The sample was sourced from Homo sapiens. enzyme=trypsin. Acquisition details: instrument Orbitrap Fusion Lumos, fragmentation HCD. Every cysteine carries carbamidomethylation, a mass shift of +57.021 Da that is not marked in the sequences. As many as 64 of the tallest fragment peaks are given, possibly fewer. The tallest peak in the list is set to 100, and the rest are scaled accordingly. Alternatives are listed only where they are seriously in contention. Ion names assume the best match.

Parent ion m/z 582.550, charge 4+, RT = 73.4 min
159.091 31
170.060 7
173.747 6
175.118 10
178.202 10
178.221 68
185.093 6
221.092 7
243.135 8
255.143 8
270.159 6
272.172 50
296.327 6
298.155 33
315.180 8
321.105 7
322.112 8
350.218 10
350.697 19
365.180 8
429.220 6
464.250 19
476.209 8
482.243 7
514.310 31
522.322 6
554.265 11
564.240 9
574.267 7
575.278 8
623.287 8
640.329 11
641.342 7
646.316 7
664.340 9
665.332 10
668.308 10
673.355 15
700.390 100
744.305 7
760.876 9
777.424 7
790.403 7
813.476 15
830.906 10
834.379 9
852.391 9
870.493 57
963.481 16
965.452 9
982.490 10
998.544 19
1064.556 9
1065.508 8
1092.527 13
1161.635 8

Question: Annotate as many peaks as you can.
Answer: 159.091 (immonium W), 175.118 (y1+), 185.093 (int PS), 255.143 (b4++), 272.172 (y2+), 298.155 (b2-NH3+), 315.180 (b2+), 350.697 (y4++), 514.310 (y3+), 554.265 (int PPMID), 575.278 (b10-NH3++), 640.329 (b5+), 646.316 (int PSYQGI), 664.340 (y10-H2O++), 668.308 (int PPMIDN), 673.355 (y10++), 700.390 (y4+), 813.476 (y5+), 870.493 (y6+), 965.452 (b8-NH3+), 982.490 (b8+), 998.544 (y7+), 1161.635 (y8+)

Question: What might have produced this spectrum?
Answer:
- WKPPMIDNPSYQGIWK[GG]PR - 0.99